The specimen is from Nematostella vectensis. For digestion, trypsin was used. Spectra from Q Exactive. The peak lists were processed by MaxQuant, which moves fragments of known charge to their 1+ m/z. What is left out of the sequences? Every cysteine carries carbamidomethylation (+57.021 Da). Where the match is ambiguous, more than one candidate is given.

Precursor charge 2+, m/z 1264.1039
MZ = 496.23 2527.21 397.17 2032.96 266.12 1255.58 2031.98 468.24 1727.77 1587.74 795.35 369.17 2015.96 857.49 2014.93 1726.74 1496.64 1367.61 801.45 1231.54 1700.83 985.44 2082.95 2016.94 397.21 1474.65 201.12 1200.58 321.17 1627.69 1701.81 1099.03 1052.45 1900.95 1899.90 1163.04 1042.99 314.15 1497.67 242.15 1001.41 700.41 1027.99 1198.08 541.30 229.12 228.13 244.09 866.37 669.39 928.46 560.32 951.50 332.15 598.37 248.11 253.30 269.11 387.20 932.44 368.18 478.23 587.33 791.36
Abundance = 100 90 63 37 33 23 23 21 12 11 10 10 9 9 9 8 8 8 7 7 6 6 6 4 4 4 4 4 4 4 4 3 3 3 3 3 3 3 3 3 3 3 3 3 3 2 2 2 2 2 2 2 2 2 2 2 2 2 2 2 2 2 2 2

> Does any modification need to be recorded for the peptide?
No, nothing to report.

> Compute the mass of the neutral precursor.
It is 2526.193 Da, since (m/z − 1.00728) × 2 gives that value.

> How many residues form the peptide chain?
The peptide has 24 residues.

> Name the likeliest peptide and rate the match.
AGHMVPSDAGEMALEMVKDIIQAN
Confidence: near certain

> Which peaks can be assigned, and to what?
[(332.15, "y3"), (801.45, "y7"), (2031.98, "y19"), (266.12, "b3"), (397.17, "b4"), (496.23, "b5"), (795.35, "b8"), (866.37, "b9"), (1052.45, "b11"), (1367.61, "b14"), (1496.64, "b15"), (1627.69, "b16"), (1726.74, "b17"), (985.44, "b19++"), (2082.95, "b20"), (1198.08, "b23++"), (314.15, "y3-H2O"), (541.30, "y5-NH3"), (1587.74, "y14-NH3"), (2014.93, "y19-NH3"), (248.11, "b3-H2O"), (478.23, "b5-H2O"), (369.17, "a4"), (468.24, "a5"), (1255.58, "p-NH3++"), (2527.21, "p"), (201.12, "internal DI-CO"), (229.12, "internal DI"), (242.15, "internal IQ"), (244.09, "internal DAG"), (269.11, "internal HM"), (368.18, "internal HMV"), (2032.96, "y19 isotope")]